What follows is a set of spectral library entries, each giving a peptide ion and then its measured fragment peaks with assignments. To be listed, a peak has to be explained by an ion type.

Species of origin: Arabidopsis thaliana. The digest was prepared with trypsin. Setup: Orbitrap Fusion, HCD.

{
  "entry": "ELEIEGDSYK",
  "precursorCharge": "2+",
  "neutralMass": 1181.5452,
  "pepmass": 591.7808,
  "ms2": [[86.096, 24.0, "imm(L/I)"], [102.055, 29.3, "a1"], [129.102, 11.0, "y1-H2O"], [130.086, 4.8, "y1-NH3"], [136.076, 10.0, "imm(Y)"], [147.112, 14.6, "y1"], [215.139, 97.6, "a2"], [225.123, 34.8, "b2-H2O"], [243.134, 33.2, "b2"], [310.176, 12.2, "y2"], [354.166, 23.8, "b3-H2O"], [372.176, 13.2, "b3"], [397.207, 27.5, "y3"], [467.251, 3.8, "b4-H2O"], [512.234, 6.4, "y4"], [569.255, 71.0, "y5"], [680.286, 20.7, "y6-H2O"], [698.297, 100.0, "y6"], [811.380, 58.6, "y7"], [922.412, 15.4, "y8-H2O"], [940.421, 49.9, "y8"]]
}
Posterior probability: 99%

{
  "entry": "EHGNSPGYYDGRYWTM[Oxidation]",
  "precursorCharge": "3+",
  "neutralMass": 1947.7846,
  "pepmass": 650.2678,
  "ms2": [[110.071, 5.3, "imm(H)"], [136.075, 100.0, "imm(Y)"], [159.091, 4.7, "imm(W)"], [166.053, 30.4, "y1"], [185.092, 6.3, "SP internal"], [203.101, 3.7, "y2-CH4SO"], [249.097, 21.5, "b2-H2O"], [267.105, 36.0, "b2"], [306.120, 4.2, "b3-H2O"], [324.131, 4.3, "b3"], [420.164, 5.1, "b4-H2O"], [507.195, 21.8, "b5-H2O"], [525.206, 17.2, "b5"], [661.270, 13.1, "b7-H2O"], [679.280, 32.1, "b7"], [712.799, 4.0, "y11++"], [740.307, 4.2, "b13-NH3++"], [765.366, 11.0, "y6-CH4SO"], [813.353, 4.8, "y13++"], [814.353, 9.1, "a8"], [824.326, 8.2, "b8-H2O"], [829.366, 21.8, "y6"], [842.347, 28.9, "b8"], [880.391, 14.1, "y7-CH4SO"], [944.394, 32.9, "y7"], [1043.457, 12.7, "y8-CH4SO"], [1107.464, 15.5, "y8"]]
}
Posterior probability: 99%

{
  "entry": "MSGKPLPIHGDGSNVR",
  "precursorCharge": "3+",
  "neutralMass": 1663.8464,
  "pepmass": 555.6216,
  "ms2": [[104.053, 16.2, "imm(M)"], [110.071, 30.2, "imm(H)"], [183.150, 19.8, "PL-CO internal"], [186.123, 45.7, "GK internal"], [191.085, 14.7, "a2"], [211.144, 21.6, "PL internal"], [273.156, 16.1, "SGK internal"], [421.200, 77.0, "y8++"], [517.257, 10.9, "y10-H2O++"], [526.269, 100.0, "y10++"], [532.284, 27.3, "y5"], [631.336, 98.0, "y12++"], [647.314, 10.2, "y6"], [704.332, 81.8, "y7"], [723.892, 20.2, "y14++"], [767.409, 37.6, "y15++"], [824.471, 14.3, "b8"], [841.397, 34.1, "y8"], [954.478, 10.5, "y9"], [1051.537, 31.5, "y10"]]
}
Posterior probability: 99%